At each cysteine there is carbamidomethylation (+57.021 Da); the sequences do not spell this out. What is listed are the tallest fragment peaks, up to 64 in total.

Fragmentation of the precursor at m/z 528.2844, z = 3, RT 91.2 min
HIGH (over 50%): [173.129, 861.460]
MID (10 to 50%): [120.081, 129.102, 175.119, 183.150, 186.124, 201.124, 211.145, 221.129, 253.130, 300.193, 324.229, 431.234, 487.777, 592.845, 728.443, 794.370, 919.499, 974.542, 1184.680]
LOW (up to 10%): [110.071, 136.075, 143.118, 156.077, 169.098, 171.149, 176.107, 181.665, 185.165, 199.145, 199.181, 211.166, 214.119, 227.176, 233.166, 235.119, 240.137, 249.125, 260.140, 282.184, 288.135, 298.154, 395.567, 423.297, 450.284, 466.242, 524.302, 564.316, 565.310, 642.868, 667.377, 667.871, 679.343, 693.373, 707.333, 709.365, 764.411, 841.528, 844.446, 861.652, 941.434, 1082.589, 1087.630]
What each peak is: y1+ at 156.077, y2+ at 253.130, y4+ at 466.242, y5+ at 565.310, y7+ at 709.365, y9+ at 919.499, y10++ at 524.302, y12++ at 667.871, b2+ at 249.125, y2-H2O+ at 235.119, a2+ at 221.129, immonium H at 110.071, immonium F at 120.081
Top hit: TFTWKPLSGVNVPH, probability 95%
Modifications: none | Chemical formula: C75H111N19O19 | Monoisotopic mass: 1581.8304 Da | Precursor mass error: +0.6 ppm | Matched intensity: 20% | Bonds covered: 8 of 13 | Protein match: Probable N-acetyltransferase Rv2775 (Rv2775, O33317) | Location: 149-162 | Taxon: Mycobacterium tuberculosis | Order taken from the database: T1-F2, T3-W4, P6-L7, S8-G9, N11-V12

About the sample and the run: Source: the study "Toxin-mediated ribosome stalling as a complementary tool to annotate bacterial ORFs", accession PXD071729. This sample is of Mycobacterium tuberculosis H37Rv origin. Enzymatic digestion was performed using trypsin. Analysis was carried out on Orbitrap Eclipse.